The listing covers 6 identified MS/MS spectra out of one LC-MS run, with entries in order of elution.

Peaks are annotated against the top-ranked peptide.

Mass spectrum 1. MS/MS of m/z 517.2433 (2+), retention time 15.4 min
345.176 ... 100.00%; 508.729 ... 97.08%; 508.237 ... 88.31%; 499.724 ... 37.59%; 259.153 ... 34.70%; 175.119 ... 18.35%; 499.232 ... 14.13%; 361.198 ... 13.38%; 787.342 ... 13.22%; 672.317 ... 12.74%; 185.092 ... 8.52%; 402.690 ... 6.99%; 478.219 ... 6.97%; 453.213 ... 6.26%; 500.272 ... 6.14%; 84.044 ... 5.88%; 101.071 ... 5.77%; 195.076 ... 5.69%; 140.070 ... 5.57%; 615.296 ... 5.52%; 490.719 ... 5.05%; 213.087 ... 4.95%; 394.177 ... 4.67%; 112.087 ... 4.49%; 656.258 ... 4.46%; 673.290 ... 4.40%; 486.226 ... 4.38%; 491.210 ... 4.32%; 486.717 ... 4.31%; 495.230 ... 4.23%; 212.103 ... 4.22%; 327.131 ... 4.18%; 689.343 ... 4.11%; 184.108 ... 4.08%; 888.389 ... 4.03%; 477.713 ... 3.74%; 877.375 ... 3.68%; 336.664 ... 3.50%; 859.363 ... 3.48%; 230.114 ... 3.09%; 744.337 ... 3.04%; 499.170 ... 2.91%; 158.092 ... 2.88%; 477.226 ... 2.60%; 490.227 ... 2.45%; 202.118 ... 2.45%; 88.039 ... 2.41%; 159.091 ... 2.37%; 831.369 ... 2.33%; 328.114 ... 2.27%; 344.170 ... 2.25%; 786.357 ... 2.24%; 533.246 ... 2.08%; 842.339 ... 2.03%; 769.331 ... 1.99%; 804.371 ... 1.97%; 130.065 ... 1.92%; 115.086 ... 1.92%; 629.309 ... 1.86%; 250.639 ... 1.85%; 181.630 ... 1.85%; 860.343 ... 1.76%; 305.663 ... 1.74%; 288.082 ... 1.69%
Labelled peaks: 84.044 imm. Q-NH3, 88.039 imm. D, 101.071 a1, 112.087 imm. R-NH3, 158.092 y1-NH3, 159.091 imm. W, 175.119 y1, 202.118 a2, 212.103 b2-H2O, 213.087 b2-NH3, 230.114 b2, 288.082 int DGD, 327.131 b3-H2O, 328.114 b3-NH3, 336.664 y5-NH3^2, 344.170 y2-NH3, 345.176 y5^2, 361.198 y2, 394.177 y6-NH3^2, 402.690 y6^2, 453.213 y7^2, 499.170 b5-H2O, 500.272 y3-NH3, 508.237 precursor-H2O^2, 508.729 precursor-NH3^2, 615.296 y4-NH3, 656.258 b6-NH3, 672.317 y5-NH3, 673.290 b6, 689.343 y5, 786.357 y6-H2O, 787.342 y6-NH3, 804.371 y6, 831.369 a7, 842.339 b7-NH3, 859.363 b7, 888.389 y7-NH3
Best match: QTDGDRWR
Assignment confidence: good
Formula: C42H64N16O15; Monoisotopic mass: 1032.4737 Da; Backbone bonds with an ion: 5 of 7; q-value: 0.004

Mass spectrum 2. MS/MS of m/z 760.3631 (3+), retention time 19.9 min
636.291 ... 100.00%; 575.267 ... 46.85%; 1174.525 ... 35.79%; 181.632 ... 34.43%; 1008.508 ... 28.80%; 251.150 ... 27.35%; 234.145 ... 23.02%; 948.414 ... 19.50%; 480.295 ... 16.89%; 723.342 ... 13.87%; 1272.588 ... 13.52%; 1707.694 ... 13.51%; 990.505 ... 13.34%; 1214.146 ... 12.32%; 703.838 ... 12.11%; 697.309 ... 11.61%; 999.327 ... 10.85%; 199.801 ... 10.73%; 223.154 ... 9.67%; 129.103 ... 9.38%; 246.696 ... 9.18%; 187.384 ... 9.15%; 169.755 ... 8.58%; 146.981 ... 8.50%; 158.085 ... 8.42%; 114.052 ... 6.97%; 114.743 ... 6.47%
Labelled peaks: 129.103 y1-H2O, 223.154 a2, 234.145 y2, 251.150 b2, 480.295 b4, 575.267 y5, 636.291 y12^2, 990.505 b9-H2O, 1008.508 b9, 1174.525 y11
Best match: LHKTPQSDTPPESNTAPEDSK
Assignment confidence: good
Formula: C95H151N27O38; Monoisotopic mass: 2278.0713 Da; Backbone bonds with an ion: 6 of 20; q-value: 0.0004

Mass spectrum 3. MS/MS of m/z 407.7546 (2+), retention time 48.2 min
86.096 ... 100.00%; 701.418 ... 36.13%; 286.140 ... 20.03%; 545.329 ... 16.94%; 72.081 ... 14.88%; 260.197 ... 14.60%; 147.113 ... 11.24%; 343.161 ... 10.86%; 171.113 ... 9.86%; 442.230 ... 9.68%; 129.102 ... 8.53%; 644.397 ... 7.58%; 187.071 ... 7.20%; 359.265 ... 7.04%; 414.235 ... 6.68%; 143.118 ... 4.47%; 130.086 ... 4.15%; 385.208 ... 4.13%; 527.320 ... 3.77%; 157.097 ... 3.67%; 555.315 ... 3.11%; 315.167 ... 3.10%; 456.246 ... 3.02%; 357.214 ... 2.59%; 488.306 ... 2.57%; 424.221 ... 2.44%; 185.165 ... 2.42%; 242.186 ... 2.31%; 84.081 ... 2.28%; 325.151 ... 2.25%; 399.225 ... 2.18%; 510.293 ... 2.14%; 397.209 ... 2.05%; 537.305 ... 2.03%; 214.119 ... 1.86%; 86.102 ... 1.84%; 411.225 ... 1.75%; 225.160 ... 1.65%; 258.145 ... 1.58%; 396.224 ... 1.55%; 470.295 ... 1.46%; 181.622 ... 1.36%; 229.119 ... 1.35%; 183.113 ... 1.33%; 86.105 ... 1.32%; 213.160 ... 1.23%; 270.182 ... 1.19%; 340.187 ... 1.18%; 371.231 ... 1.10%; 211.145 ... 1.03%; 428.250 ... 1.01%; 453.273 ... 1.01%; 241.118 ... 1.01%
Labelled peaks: 72.081 imm. V, 84.081 imm. K-NH3, 86.096 imm. L/I, 129.102 y1-H2O, 130.086 y1-NH3, 143.118 a2, 147.113 y1, 157.097 int GV, 171.113 b2, 185.165 int VI-CO, 187.071 int GE, 213.160 int VI, 214.119 int GVG, 229.119 int EV, 242.186 a3, 260.197 y2, 270.182 b3, 286.140 int VGE, 343.161 int GVGE, 359.265 y3, 385.208 int VGEV, 399.225 int GEVI, 428.250 a5, 456.246 b5, 470.295 y4-H2O, 488.306 y4, 527.320 y5-H2O, 537.305 b6-H2O, 545.329 y5, 555.315 b6, 644.397 y6, 701.418 y7
Best match: IGVGEVIK
Assignment confidence: firm
Formula: C37H67N9O11; Monoisotopic mass: 813.4960 Da; Backbone bonds with an ion: 7 of 7; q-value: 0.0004

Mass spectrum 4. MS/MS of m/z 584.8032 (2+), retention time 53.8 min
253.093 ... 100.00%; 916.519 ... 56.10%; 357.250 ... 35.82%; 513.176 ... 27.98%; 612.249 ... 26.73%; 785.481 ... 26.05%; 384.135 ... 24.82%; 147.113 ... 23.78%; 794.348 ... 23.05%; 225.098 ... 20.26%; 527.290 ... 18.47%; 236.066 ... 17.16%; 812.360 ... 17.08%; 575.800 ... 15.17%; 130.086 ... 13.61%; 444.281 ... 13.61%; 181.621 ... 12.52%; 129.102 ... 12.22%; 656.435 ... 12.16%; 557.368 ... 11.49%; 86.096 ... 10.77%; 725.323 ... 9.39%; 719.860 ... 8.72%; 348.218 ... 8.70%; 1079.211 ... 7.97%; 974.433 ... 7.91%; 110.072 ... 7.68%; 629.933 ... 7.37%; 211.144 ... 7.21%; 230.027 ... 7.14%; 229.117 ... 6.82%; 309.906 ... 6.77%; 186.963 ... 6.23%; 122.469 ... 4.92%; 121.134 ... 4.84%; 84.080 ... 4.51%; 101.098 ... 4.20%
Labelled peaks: 84.080 imm. K-NH3, 86.096 imm. L/I, 110.072 imm. H, 129.102 y1-H2O, 130.086 y1-NH3, 147.113 y1, 211.144 int PI, 225.098 a2, 229.117 int EV, 253.093 b2, 357.250 y3, 384.135 b3, 444.281 y4, 513.176 b4, 527.290 y9^2, 557.368 y5, 575.800 precursor-H2O^2, 612.249 b5, 656.435 y6, 725.323 b6, 785.481 y7, 794.348 b7-H2O, 812.360 b7, 916.519 y8
Best match: DHMEVLSPIK
Assignment confidence: firm
Formula: C51H85N13O16S; Monoisotopic mass: 1167.5958 Da; Backbone bonds with an ion: 8 of 9; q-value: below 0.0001

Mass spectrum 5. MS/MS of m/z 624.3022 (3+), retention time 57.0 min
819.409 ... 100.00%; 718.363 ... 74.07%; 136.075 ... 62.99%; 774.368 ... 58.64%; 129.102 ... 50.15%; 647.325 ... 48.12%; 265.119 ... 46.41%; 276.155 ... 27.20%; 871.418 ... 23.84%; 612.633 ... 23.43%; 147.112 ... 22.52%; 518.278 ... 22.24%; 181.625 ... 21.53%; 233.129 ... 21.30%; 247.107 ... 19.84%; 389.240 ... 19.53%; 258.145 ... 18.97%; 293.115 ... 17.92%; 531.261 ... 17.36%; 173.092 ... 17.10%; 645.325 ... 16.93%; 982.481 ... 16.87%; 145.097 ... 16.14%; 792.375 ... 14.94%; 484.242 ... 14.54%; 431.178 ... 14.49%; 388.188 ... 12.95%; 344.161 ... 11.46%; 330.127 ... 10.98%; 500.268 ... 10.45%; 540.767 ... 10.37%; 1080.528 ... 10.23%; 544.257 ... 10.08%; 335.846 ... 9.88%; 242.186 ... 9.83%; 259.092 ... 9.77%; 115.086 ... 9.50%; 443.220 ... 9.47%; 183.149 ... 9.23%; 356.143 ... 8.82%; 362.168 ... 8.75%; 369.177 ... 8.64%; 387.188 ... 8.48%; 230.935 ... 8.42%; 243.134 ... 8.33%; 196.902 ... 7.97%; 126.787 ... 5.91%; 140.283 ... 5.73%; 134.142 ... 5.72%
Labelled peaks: 129.102 y1-H2O, 136.075 imm. Y, 145.097 int TA-CO, 147.112 y1, 173.092 int TA, 242.186 int LK, 243.134 int EI, 258.145 y2-H2O, 259.092 int EE, 265.119 a2, 276.155 y2, 293.115 b2, 330.127 int AEE, 344.161 int PYT-H2O, 356.143 int EEP, 362.168 int PYT, 369.177 int KEE-H2O, 387.188 int KEE, 388.188 b3-H2O, 389.240 y3, 431.178 int TAEE, 484.242 int KEEP, 500.268 y4-H2O, 518.278 y4, 531.261 y9-H2O^2, 645.325 b5-H2O, 647.325 y5, 718.363 y6, 774.368 b6-H2O, 792.375 b6, 819.409 y7, 871.418 y14^2, 982.481 y8
Best match: EYLKEEPYTAEEIEK
Assignment confidence: firm
Formula: C84H127N17O31; Monoisotopic mass: 1869.8884 Da; Backbone bonds with an ion: 11 of 14; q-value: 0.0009

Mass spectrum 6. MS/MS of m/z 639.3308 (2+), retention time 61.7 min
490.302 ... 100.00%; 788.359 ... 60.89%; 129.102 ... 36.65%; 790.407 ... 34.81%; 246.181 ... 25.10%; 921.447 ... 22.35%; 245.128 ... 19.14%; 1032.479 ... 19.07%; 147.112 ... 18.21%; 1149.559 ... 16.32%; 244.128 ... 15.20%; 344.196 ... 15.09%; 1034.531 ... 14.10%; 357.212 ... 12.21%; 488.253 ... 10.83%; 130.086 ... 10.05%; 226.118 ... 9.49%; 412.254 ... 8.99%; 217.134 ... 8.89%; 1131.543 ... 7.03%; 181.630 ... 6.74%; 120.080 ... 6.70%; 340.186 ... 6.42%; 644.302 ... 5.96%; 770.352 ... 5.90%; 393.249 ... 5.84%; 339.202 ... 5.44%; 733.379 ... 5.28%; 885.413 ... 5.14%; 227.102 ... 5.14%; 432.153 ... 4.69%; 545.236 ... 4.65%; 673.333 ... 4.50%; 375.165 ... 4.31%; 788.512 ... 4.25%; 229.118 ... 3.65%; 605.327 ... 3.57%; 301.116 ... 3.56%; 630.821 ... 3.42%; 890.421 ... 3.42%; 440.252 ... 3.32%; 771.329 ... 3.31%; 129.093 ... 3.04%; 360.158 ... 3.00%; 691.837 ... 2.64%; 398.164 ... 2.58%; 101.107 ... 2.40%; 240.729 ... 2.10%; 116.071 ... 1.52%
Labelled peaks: 101.107 a1, 120.080 imm. F, 129.102 y1-H2O, 130.086 y1-NH3, 147.112 y1, 217.134 int PF-CO, 226.118 b2-H2O, 227.102 b2-NH3, 229.118 int DL, 244.128 b2, 245.128 int PF, 246.181 y2, 301.116 int GGAD, 339.202 b3-H2O, 340.186 b3-NH3, 344.196 int PFV, 357.212 b3, 360.158 int DLM, 393.249 y3, 488.253 b4, 490.302 y4, 605.327 y5, 630.821 precursor-NH3^2, 673.333 b7, 733.379 y7, 770.352 b8-H2O, 771.329 b8-NH3, 788.359 b8, 790.407 y8, 885.413 b9, 921.447 y9, 1032.479 b10, 1034.531 y10, 1131.543 b11, 1149.559 y11
Best match: KDLMGGADPFVK
Assignment confidence: firm
Formula: C57H92N14O17S; Monoisotopic mass: 1276.6486 Da; Backbone bonds with an ion: 10 of 11; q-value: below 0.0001

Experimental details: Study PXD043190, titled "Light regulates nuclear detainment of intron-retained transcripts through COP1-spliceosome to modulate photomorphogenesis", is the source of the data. Sample origin: Arabidopsis thaliana. The study asks how light and the E3 ligase COP1 control intron retention and nuclear detainment of intron-retained transcripts through the spliceosome during Arabidopsis seedling photomorphogenesis. For this proteomics part, tagged dominant cop1-6 suppressor proteins (DCS1–DCS6) were immunoprecipitated from overexpression lines, and co-purified proteins were identified to define the DCS interactomes and their links to the spliceosome. Immunoprecipitation of tagged DCS proteins, on-bead Lys-C/trypsin digestion, StageTip cleanup; Easy-nLC 1200 with a 35 cm C18 column, 75 min gradient; Orbitrap Eclipse DDA with HCD fragmentation and ion-trap MS2. The sample: genotype: DCS1 overexpression (YFP tag); treatment: immunoprecipitation bait DCS1 (YFP tag). Proteolysis: trypsin. Fragmentation technique: HCD.